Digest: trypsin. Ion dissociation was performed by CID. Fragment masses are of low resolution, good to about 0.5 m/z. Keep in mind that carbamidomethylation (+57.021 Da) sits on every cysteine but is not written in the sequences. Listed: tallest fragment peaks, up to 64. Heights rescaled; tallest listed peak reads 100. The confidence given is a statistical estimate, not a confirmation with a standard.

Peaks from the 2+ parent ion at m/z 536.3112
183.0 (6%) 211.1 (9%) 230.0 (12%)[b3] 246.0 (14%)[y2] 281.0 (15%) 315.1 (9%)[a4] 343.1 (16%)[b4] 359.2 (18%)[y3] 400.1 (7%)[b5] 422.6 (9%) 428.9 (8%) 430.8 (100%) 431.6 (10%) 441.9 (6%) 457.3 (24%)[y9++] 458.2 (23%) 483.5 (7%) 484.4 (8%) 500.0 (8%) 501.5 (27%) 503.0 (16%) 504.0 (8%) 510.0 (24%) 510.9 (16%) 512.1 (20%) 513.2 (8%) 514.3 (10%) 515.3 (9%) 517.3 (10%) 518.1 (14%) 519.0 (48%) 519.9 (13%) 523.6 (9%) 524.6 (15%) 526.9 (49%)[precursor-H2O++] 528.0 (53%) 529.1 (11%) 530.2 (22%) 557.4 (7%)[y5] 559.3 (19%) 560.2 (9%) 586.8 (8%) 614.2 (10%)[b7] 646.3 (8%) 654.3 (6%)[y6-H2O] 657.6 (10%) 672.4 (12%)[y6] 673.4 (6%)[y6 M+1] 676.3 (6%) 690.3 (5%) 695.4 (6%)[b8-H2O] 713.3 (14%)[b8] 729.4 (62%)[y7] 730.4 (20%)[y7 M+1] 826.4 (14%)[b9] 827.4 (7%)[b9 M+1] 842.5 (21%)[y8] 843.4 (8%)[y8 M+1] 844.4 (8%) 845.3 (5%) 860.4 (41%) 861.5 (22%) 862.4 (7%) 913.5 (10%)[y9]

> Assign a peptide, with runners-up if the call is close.
SAALGDVVLAR [99%]

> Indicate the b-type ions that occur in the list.
b3, b4, b5, b7, b8 and b9.

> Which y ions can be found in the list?
y2, y3, y5, y6, y7, y8 and y9.

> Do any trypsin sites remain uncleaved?
Zero.

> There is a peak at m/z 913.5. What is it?
It is y9 at m/z 913.5: the last 9 residues (ALGDVVLAR), charge 1+.